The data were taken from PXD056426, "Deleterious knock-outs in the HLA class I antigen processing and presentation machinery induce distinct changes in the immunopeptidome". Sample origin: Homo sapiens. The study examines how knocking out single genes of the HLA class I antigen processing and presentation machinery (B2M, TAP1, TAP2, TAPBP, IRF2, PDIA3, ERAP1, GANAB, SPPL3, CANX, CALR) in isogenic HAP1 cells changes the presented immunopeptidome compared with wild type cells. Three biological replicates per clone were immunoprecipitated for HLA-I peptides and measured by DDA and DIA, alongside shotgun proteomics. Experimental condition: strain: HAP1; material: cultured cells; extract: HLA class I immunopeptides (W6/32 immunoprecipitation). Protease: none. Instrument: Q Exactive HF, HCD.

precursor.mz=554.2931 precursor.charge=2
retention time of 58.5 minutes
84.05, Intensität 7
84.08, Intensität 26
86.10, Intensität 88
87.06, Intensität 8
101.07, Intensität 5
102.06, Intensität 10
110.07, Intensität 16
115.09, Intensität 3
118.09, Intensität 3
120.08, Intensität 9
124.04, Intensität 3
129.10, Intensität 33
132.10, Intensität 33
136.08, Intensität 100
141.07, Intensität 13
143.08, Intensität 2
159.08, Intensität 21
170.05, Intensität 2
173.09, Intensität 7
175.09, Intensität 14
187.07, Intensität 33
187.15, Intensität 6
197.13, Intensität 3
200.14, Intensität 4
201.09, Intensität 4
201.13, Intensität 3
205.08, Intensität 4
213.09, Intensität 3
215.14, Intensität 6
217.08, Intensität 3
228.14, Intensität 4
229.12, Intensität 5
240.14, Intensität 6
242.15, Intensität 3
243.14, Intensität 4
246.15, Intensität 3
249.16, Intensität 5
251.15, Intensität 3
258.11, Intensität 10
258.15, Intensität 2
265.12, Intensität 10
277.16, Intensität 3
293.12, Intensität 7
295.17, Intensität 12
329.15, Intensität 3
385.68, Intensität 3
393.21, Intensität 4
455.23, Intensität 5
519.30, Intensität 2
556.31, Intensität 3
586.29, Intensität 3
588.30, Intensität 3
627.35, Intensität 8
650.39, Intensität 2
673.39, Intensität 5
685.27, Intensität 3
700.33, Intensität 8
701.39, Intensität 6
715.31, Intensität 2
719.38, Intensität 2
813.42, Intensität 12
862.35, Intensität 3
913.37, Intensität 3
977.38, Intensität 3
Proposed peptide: GEAAEKNLYL
Confidence: 70%
Alternatives: TLENQNLYL (25%)
The fragments do not clearly separate these candidates.
Identified fragments for the first candidate: 132.10 -> y1, 295.17 -> y2, 650.39 -> y5, 187.07 -> b2, 258.11 -> b3, 329.15 -> b4, 586.29 -> b6, 700.33 -> b7, 813.42 -> b8, 277.16 -> y2-H2O, 159.08 -> a2, 115.09 -> internal AA-CO, 143.08 -> internal AA, 173.09 -> internal EA-CO, 200.14 -> internal NL-CO, 201.09 -> internal EA, 228.14 -> internal NL, 240.14 -> internal EK-H2O, 258.15 -> internal EK, 519.30 -> internal KNLY, 84.05 -> immonium E-H2O, 84.08 -> immonium K-NH3, 86.10 -> immonium L/I, 87.06 -> immonium N, 102.06 -> immonium E, 136.08 -> immonium Y